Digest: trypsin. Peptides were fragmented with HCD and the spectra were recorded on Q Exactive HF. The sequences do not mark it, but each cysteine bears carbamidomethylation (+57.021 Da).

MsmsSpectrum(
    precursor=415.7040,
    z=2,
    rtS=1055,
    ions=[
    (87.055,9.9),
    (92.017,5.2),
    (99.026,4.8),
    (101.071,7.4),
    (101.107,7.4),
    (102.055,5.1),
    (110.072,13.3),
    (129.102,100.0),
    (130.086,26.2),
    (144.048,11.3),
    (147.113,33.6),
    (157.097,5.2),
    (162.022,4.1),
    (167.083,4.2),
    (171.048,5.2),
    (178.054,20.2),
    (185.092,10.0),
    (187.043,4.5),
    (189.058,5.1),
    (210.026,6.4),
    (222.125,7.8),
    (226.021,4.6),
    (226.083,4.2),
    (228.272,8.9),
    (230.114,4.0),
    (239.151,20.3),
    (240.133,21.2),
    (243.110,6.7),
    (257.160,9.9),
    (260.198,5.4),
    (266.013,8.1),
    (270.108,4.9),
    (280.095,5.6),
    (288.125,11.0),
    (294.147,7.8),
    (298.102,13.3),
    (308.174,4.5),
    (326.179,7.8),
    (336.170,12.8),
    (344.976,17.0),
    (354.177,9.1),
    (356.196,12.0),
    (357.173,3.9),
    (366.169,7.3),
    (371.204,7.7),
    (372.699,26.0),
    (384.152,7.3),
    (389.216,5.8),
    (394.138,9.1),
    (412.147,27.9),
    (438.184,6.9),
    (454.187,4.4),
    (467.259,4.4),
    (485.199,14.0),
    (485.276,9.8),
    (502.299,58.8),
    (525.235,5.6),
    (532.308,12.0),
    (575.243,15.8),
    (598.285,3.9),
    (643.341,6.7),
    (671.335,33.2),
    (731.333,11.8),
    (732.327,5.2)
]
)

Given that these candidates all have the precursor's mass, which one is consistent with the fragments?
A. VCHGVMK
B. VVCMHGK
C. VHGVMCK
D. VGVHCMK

VGVHCMK (D). The b and y ions that match come to 4 for A, 3 for B, 4 for C and 7 for D.

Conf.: probable
Labelled peaks: 147.113: y1+, 438.184: y3+, 575.243: y4+, 288.125: y4++, 731.333: y6+, 366.169: y6++, 157.097: b2+, 130.086: y1-NH3+, 129.102: a2+, 454.187: internal-GVHC, 101.107: imm. K, 110.072: imm. H